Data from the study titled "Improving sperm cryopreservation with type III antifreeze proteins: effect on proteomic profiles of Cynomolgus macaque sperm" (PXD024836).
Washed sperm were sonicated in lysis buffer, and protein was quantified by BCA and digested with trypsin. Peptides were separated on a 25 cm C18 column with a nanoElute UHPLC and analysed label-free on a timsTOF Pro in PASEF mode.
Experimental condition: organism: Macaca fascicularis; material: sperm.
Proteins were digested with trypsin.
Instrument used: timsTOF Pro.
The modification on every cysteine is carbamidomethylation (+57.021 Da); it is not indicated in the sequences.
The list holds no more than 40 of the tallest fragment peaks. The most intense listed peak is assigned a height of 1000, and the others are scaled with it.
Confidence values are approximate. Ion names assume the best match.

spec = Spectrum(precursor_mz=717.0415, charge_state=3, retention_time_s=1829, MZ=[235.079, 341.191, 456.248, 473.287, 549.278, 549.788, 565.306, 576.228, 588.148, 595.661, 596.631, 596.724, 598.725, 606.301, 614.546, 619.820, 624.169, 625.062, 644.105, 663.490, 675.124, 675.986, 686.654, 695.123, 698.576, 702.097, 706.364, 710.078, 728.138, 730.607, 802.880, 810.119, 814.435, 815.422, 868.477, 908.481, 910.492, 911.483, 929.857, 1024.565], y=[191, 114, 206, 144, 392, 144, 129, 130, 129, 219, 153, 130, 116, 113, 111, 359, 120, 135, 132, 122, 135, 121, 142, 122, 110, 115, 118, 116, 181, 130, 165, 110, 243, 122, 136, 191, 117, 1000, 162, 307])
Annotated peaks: 235.079 b2 | 456.248 y8^2 | 619.820 b10^2 | 814.435 y7 | 908.481 y15^2 | 911.483 y8 | 1024.565 y9
Possible sequences:
  D[-18.0106]HVYLQLHHLPPEQLATR	40%
Observed mass: 2148.103 Da